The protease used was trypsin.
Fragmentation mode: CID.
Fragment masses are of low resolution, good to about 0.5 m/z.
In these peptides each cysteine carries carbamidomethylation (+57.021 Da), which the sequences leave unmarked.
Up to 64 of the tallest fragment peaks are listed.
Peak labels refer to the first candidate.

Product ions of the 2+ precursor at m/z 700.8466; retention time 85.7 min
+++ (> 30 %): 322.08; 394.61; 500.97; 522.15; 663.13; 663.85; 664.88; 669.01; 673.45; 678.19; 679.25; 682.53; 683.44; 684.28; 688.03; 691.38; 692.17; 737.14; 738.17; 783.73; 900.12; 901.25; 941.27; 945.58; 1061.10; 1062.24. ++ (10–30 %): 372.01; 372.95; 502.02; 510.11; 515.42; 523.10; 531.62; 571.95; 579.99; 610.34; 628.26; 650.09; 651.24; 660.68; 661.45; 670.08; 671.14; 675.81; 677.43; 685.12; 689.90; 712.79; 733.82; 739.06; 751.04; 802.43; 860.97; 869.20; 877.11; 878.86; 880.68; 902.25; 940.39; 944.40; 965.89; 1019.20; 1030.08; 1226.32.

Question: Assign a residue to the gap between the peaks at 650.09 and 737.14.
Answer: The residue mass of serine (S) is 87.03, which matches the gap of 87.05.

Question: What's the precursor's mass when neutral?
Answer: Computed: 1399.679 Da. Method: (m/z − 1.00728) × 2.

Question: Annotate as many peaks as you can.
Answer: y(2) = 322.08 | y(4) = 522.15 | y(5) = 650.09 | y(6) = 737.14 | y(7) = 900.12 | b(3) = 372.01 | b(4) = 500.97 | b(6) = 751.04 | b(10) = 1226.32 | prec-H2O++ = 691.38 | y(4) 13C = 523.10 | y(6) 13C = 738.17 | y(7) 13C = 901.25

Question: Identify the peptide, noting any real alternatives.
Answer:
  (-17.03)-QFLEYSQSLFR, 0.99